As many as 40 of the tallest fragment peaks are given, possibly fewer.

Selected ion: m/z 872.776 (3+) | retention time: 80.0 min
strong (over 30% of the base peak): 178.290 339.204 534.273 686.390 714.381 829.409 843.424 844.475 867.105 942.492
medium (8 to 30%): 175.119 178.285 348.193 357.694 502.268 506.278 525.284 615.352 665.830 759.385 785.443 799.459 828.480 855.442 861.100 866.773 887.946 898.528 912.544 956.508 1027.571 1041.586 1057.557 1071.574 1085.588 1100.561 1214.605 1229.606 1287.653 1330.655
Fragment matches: no ion series assigned
Top candidate: unknown

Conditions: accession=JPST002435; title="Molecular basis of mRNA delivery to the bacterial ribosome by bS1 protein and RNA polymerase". The biological material was derived from Escherichia coli. Experimental condition: fraction: peptide SEC fraction 7. Peptides were produced with trypsin as the protease. Fragmentation: HCD; instrument: Orbitrap Fusion Lumos.